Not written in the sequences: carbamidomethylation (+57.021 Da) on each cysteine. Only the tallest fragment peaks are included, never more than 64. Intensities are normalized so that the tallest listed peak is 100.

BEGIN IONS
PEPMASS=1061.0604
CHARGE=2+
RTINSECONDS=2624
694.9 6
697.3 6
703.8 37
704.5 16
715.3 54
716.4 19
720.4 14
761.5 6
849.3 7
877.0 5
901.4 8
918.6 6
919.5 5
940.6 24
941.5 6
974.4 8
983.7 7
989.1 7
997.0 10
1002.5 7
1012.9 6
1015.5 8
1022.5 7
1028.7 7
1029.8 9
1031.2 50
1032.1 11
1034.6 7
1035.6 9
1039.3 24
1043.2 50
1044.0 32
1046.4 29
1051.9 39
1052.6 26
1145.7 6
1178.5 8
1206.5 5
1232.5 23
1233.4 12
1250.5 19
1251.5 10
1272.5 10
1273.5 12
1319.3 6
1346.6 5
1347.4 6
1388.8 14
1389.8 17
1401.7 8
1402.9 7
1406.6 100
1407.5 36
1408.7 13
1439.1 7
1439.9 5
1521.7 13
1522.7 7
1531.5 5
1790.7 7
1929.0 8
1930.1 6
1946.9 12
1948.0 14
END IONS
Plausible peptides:
1. KLKTEDSLMPEEEFLRR [near certain]
Molecular formula: C92H153N25O30S
Theoretical neutral mass: 2120.0936 Da
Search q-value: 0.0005
Source protein: Splicing factor 3A subunit 1 (SF3A1, Q15459)
Location: 684-700
Residues whose order the peaks leave open: K3-E5, S7-L8, P10-E11, E13-L15
Annotated peaks: y11-18(2+) 694.9, b6-18 697.3, y11(2+) 703.8, b6 715.3, b6+i 716.4, y5 720.4, y12(2+) 761.5, y6 849.3, y15(2+) 940.6, y16(2+) 997.0, b9 1046.4, parent-18(2+) 1051.9, y9 1206.5, b11 1272.5, b12 1401.7, y11 1406.6, y11+i 1407.5, y12 1521.7, y12+i 1522.7, b15 1790.7, b16-18 1929.0, b16-18+i 1930.1, b16 1946.9, b16+i 1948.0

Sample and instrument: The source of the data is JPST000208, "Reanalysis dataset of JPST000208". Taxon: Homo sapiens. The peptides result from digestion with trypsin. The instrument used was LTQ Orbitrap Velos. Expect fragment mass errors of up to 0.5 m/z.